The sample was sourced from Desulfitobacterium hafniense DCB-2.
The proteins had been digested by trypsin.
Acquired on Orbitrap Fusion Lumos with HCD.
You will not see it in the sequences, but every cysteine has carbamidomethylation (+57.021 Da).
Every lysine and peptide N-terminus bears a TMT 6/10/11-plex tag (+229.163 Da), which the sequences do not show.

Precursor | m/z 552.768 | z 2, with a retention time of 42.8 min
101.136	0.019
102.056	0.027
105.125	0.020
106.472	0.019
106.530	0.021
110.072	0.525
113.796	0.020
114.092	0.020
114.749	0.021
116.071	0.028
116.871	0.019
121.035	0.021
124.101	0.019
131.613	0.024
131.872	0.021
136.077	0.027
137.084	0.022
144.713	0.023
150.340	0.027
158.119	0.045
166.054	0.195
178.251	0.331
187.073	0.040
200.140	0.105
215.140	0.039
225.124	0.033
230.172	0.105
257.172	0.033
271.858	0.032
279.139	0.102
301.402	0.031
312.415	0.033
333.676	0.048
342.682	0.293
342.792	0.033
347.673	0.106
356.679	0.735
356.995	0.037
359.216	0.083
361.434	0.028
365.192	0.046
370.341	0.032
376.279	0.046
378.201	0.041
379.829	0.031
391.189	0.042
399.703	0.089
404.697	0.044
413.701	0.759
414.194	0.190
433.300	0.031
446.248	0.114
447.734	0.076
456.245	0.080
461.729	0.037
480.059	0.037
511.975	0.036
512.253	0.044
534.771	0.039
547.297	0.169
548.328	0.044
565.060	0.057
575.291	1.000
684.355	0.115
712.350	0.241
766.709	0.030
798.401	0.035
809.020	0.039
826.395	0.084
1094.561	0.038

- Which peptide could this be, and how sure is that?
  ESEHNIM[+15.9949]
Estimated confidence: 95%

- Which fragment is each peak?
  imm(E) at 102.06, imm(H) at 110.07, y1 at 166.05, y2-CH4SO at 215.14, tag ion at 230.17, y2 at 279.14, b4-H2O++ at 347.67, b4++ at 356.68, b1 at 359.22, b5-H2O++ at 404.70, b5++ at 413.70, b2 at 446.25, b6-NH3++ at 461.73, a3 at 547.30, b3 at 575.29, a4 at 684.36, b4 at 712.35, a5 at 798.40, b5 at 826.40

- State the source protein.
  Glutamate--tRNA ligase (gltX, Q250Q8), residues 51 to 57.